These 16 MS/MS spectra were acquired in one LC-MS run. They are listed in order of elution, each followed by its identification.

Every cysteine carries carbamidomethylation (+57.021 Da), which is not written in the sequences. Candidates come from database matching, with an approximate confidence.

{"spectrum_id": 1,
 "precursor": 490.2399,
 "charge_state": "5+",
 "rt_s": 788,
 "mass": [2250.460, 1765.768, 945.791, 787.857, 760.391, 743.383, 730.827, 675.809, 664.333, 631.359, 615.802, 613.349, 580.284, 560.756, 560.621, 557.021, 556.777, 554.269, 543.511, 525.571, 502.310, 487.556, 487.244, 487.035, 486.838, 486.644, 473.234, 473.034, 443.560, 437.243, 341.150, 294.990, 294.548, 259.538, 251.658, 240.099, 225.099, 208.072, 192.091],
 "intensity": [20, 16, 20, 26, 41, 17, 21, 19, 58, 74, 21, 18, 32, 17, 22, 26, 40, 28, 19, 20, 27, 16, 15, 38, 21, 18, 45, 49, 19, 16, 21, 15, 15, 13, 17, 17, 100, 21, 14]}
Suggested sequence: SHGDKQDHSKPAGDNLEEARQK, 90%
Mods: none; Matched intensity: 57%; Bonds covered: 10 of 21; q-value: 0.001
Fragment matches:
225.099 b2
251.658 y4(2+)
437.243 y7(2+)
486.644 parent-H2O(5+)
486.838 parent-NH3(5+)
487.035 parent-NH3(5+) 13C
487.556 b14(3+)
502.310 y4
525.571 b15(3+)
560.621 y15(3+)
560.756 b10(2+)
580.284 y10(2+)
613.349 y5-H2O
615.802 y11(2+)
631.359 y5
664.333 y12(2+)
730.827 b14(2+)
760.391 y6
787.857 b15(2+)

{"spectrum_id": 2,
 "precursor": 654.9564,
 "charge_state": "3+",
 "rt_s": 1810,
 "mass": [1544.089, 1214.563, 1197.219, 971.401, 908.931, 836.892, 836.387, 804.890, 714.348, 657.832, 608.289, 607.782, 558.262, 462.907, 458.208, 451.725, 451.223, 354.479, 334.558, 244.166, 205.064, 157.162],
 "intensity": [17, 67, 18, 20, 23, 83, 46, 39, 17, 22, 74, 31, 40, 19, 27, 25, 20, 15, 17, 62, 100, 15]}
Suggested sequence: M(ox)GSPM(ox)NVPTDERNEEPK, 90%
Mods: oxidation on M1 and oxidation on M5; Matched intensity: 57%; Bonds covered: 6 of 16; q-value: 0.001
Fragment matches:
205.064 b2
244.166 y2
451.223 y7(2+)
458.208 PM(ox)NV internal
607.782 y10(2+)
714.348 y12(2+)
836.387 y14(2+)
836.892 y14(2+) 13C
1214.563 y10

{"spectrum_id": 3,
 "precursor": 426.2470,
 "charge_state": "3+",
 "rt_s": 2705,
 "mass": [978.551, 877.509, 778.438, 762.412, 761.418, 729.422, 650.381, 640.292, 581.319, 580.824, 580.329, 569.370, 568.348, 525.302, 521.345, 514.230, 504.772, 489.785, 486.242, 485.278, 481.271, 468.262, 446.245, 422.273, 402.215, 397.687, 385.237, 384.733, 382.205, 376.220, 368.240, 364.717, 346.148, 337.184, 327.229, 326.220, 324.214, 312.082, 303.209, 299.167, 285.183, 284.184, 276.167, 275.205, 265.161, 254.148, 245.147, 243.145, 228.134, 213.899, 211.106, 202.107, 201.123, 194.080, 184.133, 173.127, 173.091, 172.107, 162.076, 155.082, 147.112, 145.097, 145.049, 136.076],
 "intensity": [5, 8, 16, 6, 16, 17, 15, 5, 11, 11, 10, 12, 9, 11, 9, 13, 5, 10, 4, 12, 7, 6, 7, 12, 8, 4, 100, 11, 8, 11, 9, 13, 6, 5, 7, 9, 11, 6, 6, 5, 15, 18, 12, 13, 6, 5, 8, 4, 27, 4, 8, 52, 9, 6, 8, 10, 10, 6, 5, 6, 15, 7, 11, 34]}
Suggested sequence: VQATVQEVFKK, 99%
Mods: none; Matched intensity: 27%; Bonds covered: 9 of 10; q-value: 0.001
Fragment matches:
147.112 y1
211.106 b2-NH3
228.134 b2
275.205 y2
299.167 b3
382.205 b4-H2O
422.273 y3
481.271 b5-H2O
489.785 y8(2+)
521.345 y4
525.302 y9(2+)
580.329 y10-H2O(2+)
580.824 y10-NH3(2+)
650.381 y5
761.418 y6-NH3
778.438 y6
877.509 y7
978.551 y8

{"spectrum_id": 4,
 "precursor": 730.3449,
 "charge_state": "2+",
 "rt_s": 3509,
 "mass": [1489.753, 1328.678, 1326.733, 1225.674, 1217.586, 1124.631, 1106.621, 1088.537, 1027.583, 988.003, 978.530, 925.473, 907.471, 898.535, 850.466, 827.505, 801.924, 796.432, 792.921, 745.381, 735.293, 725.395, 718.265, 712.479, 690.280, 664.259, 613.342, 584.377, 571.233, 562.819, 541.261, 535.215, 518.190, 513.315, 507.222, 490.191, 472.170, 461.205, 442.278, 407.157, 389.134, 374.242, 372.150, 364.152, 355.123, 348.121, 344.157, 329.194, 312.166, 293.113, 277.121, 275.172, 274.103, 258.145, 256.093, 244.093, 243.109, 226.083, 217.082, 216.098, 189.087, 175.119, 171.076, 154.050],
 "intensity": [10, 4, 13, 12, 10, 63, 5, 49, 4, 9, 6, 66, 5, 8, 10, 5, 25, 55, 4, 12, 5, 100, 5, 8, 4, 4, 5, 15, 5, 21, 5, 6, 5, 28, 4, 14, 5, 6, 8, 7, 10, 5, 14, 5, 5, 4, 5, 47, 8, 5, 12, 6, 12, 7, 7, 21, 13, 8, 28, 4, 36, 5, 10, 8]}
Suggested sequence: GANEYEAPDALPGR, 99%
Mods: none; Matched intensity: 54%; Bonds covered: 9 of 13; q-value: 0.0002
Fragment matches:
175.119 y1
216.098 NE-CO internal
226.083 b3-NH3
243.109 b3
244.093 NE internal
293.113 EY internal
312.166 y3-NH3
329.194 y3
344.157 a4
355.123 b4-NH3
364.152 YEA internal
372.150 b4
407.157 NEY internal
442.278 y4
461.205 YEAP internal
507.222 a5
513.315 y5
518.190 b5-NH3
535.215 b5
664.259 b6
718.265 b7-NH3
725.395 y7
735.293 b7
796.432 y8
907.471 y9-H2O
925.473 y9
1088.537 y10
1217.586 y11

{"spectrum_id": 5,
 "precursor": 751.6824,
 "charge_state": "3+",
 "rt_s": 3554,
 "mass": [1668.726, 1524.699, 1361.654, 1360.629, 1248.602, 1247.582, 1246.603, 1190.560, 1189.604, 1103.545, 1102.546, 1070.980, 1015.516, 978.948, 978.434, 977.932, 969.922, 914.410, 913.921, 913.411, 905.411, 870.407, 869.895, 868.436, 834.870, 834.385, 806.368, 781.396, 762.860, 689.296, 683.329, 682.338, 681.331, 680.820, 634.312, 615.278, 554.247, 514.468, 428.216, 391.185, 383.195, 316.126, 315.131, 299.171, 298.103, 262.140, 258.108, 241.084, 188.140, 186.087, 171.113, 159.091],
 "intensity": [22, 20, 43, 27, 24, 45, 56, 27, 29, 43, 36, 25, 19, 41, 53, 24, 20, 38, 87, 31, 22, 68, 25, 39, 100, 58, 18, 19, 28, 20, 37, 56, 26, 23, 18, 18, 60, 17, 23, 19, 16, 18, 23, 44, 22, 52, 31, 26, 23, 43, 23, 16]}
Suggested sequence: LGQESAGSYNGSSFSVKYEDK, 99%
Mods: none; Matched intensity: 44%; Bonds covered: 15 of 20; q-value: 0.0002
Fragment matches:
171.113 b2
262.140 y2
299.171 b3
315.131 GQE internal
391.185 y3
428.216 b4
554.247 y4
615.278 y11-NH3(2+)
680.820 y12(2+)
682.338 y5
781.396 y6
834.385 y15(2+)
868.436 y7
869.895 y16(2+)
913.411 y17(2+)
977.932 y18(2+)
978.434 y18(2+) 13C
1015.516 y8
1102.546 y9
1103.545 y9 13C
1246.603 y11
1360.629 y12

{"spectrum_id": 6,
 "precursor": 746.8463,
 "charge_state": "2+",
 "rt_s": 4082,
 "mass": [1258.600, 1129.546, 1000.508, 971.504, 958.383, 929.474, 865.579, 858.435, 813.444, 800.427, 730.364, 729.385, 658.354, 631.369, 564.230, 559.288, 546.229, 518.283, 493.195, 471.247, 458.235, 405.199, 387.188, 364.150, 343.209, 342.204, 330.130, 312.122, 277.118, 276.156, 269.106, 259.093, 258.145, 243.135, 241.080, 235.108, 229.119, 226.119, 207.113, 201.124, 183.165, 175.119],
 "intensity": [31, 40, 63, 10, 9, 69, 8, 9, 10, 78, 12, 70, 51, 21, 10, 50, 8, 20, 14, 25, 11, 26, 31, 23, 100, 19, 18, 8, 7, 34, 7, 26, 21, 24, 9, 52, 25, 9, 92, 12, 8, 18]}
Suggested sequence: SFEEAEAAVTDPAR, 99%
Mods: none; Matched intensity: 75%; Bonds covered: 11 of 13; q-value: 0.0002
Fragment matches:
175.119 y1
201.124 VT internal
207.113 a2
235.108 b2
241.080 EE-H2O internal
259.093 EE internal
277.118 FE internal
312.122 EEA-H2O internal
330.130 EEA internal
343.209 y3
364.150 b3
387.188 AVTD internal
458.235 y4
493.195 b4
546.229 b5-H2O
559.288 y5
564.230 b5
658.354 y6
729.385 y7
800.427 y8
929.474 y9
1000.508 y10
1129.546 y11
1258.600 y12

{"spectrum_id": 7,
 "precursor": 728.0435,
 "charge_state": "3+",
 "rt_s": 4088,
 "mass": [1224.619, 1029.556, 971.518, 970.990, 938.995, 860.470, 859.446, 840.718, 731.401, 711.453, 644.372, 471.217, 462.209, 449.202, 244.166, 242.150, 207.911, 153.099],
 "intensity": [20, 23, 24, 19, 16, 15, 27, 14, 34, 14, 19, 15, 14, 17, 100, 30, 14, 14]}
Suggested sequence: LQTQM(ox)DHALVAVQSITADPK, 90%
Mods: oxidation on M5; Matched intensity: 74%; Bonds covered: 8 of 19; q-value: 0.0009
Fragment matches:
242.150 b2
244.166 y2
462.209 b8-H2O(2+)
471.217 b8(2+)
644.372 y6
731.401 y7
859.446 y8
938.995 y18-CH4SO(2+)
970.990 y18(2+)
1029.556 y10
1224.619 b11

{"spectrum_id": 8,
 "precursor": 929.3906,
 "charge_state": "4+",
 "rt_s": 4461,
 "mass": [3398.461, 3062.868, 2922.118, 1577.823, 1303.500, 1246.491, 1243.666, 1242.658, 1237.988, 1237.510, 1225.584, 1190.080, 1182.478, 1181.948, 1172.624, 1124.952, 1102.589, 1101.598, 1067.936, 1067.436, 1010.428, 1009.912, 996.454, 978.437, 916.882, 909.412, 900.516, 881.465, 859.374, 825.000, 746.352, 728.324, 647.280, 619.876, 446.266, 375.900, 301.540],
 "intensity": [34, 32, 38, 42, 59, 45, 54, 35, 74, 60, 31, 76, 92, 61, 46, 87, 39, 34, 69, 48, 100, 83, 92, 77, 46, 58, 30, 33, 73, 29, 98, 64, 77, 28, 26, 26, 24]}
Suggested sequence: RM(ox)VEDVYSLDQNDDGEDFDNETDDSSFQTRR, 90%
Mods: oxidation on M2; Matched intensity: 51%; Bonds covered: 13 of 30; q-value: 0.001
Fragment matches:
647.280 b5
728.324 y12(2+)
746.352 b6
859.374 y14(2+)
881.465 y7
909.412 b7
916.882 y15(2+)
978.437 b8-H2O
996.454 b8
1009.912 y17(2+)
1067.436 y18(2+)
1067.936 y18(2+) 13C
1124.952 y19(2+)
1181.948 y20(2+)
1303.500 y22(2+)

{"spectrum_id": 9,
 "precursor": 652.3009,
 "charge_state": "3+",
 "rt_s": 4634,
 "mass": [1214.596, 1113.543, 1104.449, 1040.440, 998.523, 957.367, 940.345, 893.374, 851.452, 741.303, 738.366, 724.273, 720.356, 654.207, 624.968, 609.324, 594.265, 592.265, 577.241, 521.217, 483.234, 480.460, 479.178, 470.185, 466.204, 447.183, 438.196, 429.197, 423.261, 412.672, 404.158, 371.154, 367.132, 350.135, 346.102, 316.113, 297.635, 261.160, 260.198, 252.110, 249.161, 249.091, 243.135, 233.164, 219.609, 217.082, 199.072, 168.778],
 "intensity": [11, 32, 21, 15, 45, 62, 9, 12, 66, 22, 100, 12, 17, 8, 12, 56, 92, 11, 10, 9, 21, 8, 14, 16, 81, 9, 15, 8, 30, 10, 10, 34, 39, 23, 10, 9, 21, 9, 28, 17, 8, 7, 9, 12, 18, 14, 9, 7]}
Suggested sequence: HNDVQM(ox)TDFLEGEYLK, 99%
Mods: oxidation on M6; Matched intensity: 87%; Bonds covered: 12 of 15; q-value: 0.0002
Fragment matches:
199.072 TD-H2O internal
217.082 TD internal
233.164 FL-CO internal
243.135 LE internal
249.091 M(ox)T internal
252.110 b2
260.198 y2
261.160 FL internal
297.635 b5(2+)
316.113 EGE internal
350.135 GEY internal
367.132 b3
371.154 b6(2+)
412.672 b7-H2O(2+)
423.261 y3
429.197 LEGE internal
466.204 b4
470.185 b8-H2O(2+)
479.178 EGEY internal
577.241 b5-NH3
594.265 b5
609.324 y5
720.356 y6-H2O
724.273 b6-NH3
738.366 y6
741.303 b6
851.452 y7
893.374 b8-CH4SO
940.345 b8-NH3
957.367 b8
998.523 y8
1040.440 b9-CH4SO
1104.449 b9
1113.543 y9
1214.596 y10

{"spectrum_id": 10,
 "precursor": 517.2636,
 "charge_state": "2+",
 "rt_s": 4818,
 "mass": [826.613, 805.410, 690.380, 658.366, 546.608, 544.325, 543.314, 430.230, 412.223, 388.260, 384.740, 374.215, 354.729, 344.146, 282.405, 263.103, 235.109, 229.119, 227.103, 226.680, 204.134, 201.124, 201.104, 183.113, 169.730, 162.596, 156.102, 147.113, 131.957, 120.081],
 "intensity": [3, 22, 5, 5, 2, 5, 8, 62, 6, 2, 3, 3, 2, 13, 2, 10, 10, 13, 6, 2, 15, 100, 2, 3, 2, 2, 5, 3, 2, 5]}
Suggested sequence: DIDFIPEGK, 99%
Mods: none; Matched intensity: 85%; Bonds covered: 6 of 8; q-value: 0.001
Fragment matches:
120.081 F immonium
147.113 y1
201.124 a2
204.134 y2
227.103 PE internal
229.119 b2
235.109 DF-CO internal
263.103 DF internal
344.146 b3
412.223 y4-H2O
430.230 y4
543.314 y5
690.380 y6
805.410 y7

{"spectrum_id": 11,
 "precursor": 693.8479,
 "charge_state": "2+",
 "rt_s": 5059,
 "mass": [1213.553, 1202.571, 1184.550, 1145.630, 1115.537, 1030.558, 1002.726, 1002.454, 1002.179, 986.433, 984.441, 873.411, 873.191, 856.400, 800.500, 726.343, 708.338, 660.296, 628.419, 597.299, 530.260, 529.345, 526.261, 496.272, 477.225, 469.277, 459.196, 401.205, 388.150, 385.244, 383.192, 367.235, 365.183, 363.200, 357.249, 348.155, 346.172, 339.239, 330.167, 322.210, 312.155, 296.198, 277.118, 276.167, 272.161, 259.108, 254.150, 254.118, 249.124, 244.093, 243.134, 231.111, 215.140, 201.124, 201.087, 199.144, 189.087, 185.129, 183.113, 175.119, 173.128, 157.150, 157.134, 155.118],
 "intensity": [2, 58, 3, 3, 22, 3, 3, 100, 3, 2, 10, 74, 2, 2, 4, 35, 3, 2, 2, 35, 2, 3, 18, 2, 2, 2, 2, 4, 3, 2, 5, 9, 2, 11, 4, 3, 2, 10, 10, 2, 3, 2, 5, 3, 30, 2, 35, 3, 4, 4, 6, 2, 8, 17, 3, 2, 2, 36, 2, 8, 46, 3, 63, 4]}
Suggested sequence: ALSIEFEAYSTR, 99%
Mods: none; Matched intensity: 89%; Bonds covered: 10 of 11; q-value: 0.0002
Fragment matches:
157.134 a2
173.128 LS-CO internal
175.119 y1
183.113 LS-H2O internal
185.129 b2
189.087 ST internal
201.087 EA internal
201.124 LS internal
215.140 IE-CO internal
243.134 IE internal
249.124 EF-CO internal
254.150 b3-H2O
259.108 EF-H2O internal
272.161 b3
276.167 y2
277.118 EF internal
312.155 SIE-H2O internal
330.167 SIE internal
346.172 y3-NH3
348.155 FEA internal
357.249 a4
363.200 y3
367.235 b4-H2O
385.244 b4
496.272 b5-H2O
526.261 y4
597.299 y5
708.338 y6-H2O
726.343 y6
873.411 y7
984.441 y8-H2O
1002.454 y8
1115.537 y9
1184.550 y10-H2O
1202.571 y10

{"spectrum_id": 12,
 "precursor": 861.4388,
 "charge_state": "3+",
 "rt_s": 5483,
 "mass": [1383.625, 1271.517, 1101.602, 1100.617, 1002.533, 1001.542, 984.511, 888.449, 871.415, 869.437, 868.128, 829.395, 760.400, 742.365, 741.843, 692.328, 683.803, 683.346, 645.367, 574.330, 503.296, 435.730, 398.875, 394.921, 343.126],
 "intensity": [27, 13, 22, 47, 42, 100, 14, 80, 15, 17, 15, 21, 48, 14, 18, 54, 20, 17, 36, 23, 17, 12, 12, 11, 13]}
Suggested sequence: IDGLFHSVNNNGDVVLQDAALTNR, 90%
Mods: none; Matched intensity: 77%; Bonds covered: 10 of 23; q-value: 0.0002
Fragment matches:
435.730 y8-H2O(2+)
503.296 y4
574.330 y5
645.367 y6
683.346 b6
683.803 b13-NH3(2+)
692.328 b13(2+)
741.843 b14(2+)
760.400 y7
869.437 b8
871.415 y8-NH3
888.449 y8
984.511 y9-NH3
1001.542 y9
1100.617 y10
1383.625 b13

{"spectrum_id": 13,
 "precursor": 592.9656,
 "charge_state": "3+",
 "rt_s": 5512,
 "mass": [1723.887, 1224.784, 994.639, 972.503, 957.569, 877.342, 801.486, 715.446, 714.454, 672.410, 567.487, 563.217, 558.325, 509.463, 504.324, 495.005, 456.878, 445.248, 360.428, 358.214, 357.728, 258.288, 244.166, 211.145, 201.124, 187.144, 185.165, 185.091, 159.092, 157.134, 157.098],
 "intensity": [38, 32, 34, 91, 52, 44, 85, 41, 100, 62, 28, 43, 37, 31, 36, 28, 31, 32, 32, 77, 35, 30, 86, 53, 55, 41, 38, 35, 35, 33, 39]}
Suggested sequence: TTDNMGAADVSPIFIPK, 90%
Mods: none; Matched intensity: 40%; Bonds covered: 6 of 16; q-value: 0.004
Fragment matches:
185.091 b2-H2O
244.166 y2
357.728 y6(2+)
358.214 PIF internal
445.248 SPIF internal
504.324 y4
563.217 b5
714.454 y6
801.486 y7
877.342 b9

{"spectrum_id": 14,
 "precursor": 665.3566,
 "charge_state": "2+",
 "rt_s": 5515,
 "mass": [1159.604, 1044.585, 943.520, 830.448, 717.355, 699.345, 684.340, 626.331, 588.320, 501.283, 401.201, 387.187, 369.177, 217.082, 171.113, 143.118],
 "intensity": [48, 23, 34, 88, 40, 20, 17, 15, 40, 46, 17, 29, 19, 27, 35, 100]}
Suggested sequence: AVDTLLESPWAK, 99%
Mods: none; Matched intensity: 92%; Bonds covered: 7 of 11; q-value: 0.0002
Fragment matches:
143.118 a2
171.113 b2
217.082 DT internal
369.177 b4-H2O
387.187 b4
501.283 y4
588.320 y5
699.345 y6-H2O
717.355 y6
830.448 y7
943.520 y8
1044.585 y9
1159.604 y10

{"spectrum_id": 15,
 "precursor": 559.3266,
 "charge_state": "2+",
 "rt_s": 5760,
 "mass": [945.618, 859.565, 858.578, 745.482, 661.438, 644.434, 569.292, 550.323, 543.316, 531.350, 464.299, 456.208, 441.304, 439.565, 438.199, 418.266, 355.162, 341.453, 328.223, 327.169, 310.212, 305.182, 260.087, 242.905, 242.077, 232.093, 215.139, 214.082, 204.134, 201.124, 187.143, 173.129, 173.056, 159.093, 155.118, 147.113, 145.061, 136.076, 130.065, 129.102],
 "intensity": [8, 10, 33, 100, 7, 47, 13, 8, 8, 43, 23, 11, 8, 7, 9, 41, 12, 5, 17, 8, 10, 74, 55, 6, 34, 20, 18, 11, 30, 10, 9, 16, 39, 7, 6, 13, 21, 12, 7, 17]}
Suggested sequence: DGSLTLLITGK, 99%
Mods: none; Matched intensity: 83%; Bonds covered: 9 of 10; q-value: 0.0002
Fragment matches:
129.102 y1-H2O
145.061 a2
147.113 y1
173.056 b2
173.129 SL-CO internal
187.143 LT-CO internal
201.124 SL internal
204.134 y2
215.139 LT internal
232.093 a3
242.077 b3-H2O
260.087 b3
305.182 y3
310.212 LTL-H2O internal
328.223 LTL internal
355.162 b4-H2O
418.266 y4
441.304 LTLL internal
456.208 b5-H2O
464.299 y9-H2O(2+)
531.350 y5
550.323 parent-H2O(2+)
569.292 b6-H2O
644.434 y6
745.482 y7

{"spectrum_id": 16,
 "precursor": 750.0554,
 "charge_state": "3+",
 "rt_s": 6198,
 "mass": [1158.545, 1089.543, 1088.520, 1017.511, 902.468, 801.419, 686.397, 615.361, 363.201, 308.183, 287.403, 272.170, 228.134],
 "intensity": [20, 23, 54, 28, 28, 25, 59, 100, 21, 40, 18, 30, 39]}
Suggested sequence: GGLYWEVNKLADTDAPFVPR, 90%
Mods: none; Matched intensity: 83%; Bonds covered: 8 of 19; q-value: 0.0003
Fragment matches:
228.134 b3
272.170 y2
308.183 y5(2+)
615.361 y5
686.397 y6
801.419 y7
902.468 y8
1017.511 y9
1088.520 y10

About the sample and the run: Species listed for the study: Ramazzottius varieornatus and Hypsibius exemplaris. Two tardigrade species with different desiccation tolerance were compared by proteomics of their isolated storage cells, aiming to identify protein differences that could explain the tolerance disparity. Storage cells were isolated from starved adult animals of each species. Conditions of this sample: material: storage cells; treatment: starved 48 h. The peptides come from proteins digested with trypsin. Mass spectrometer: Orbitrap Exploris 480. Fragmentation method: HCD.